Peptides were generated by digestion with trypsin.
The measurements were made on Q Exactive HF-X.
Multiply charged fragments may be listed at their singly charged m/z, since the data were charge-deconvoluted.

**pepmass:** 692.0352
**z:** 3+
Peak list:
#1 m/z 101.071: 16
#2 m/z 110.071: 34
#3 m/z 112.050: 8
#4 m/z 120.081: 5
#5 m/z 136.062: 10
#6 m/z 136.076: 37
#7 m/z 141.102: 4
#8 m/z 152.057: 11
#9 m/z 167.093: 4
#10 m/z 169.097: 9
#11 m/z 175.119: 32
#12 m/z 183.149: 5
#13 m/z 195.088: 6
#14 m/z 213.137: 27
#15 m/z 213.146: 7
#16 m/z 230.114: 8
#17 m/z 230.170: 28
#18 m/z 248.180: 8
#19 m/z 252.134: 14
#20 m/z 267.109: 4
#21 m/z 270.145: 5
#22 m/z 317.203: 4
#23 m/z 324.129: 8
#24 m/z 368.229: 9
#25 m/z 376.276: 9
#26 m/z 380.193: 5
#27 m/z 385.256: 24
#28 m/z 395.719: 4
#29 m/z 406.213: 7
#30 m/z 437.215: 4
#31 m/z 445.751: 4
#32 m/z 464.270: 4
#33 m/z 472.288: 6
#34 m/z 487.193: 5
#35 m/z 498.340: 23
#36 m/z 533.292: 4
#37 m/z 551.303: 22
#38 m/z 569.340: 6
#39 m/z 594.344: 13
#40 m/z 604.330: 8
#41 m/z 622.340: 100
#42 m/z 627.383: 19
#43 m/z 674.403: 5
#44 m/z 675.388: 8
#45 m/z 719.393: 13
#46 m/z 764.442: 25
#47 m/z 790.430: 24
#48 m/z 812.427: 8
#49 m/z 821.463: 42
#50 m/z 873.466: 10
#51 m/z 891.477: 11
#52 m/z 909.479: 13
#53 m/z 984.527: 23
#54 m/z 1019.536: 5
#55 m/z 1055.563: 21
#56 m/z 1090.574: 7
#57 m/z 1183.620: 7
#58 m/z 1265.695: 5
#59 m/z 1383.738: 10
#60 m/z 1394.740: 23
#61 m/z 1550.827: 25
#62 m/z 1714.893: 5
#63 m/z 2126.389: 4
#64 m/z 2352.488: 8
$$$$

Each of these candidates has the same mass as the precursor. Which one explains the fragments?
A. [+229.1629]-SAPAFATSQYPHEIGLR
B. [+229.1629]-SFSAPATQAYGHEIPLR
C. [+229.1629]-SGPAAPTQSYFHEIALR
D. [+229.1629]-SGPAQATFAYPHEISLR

(B)
Matches (b and y ions) = 5 for A, 18 for B, 2 for C and 2 for D.

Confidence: confident, 99%
Ions assigned: 175.119 y(1); 385.256 y(3); 498.340 y(4); 627.383 y(5); 764.442 y(6); 821.463 y(7); 984.527 y(8); 1055.563 y(9); 1183.620 y(10); 317.203 b(1); 464.270 b(2); 551.303 b(3); 622.340 b(4); 719.393 b(5); 790.430 b(6); 891.477 b(7); 1019.536 b(8); 1090.574 b(9); 368.229 y(3)-NH3; 533.292 b(3)-H2O; 604.330 b(4)-H2O; 873.466 b(7)-H2O; 594.344 a(4); 141.102 int. AP-CO; 167.093 int. GH-CO; 169.097 int. AP; 195.088 int. GH; 230.114 int. TQ; 252.134 int. PAT-H2O; 267.109 int. HE; 270.145 int. PAT; 324.129 int. GHE; 380.193 int. HEI; 437.215 int. GHEI; 487.193 int. YGHE; 101.071 immonium Q; 110.071 immonium H; 120.081 immonium F; 136.076 immonium Y; 230.170 cleaved tag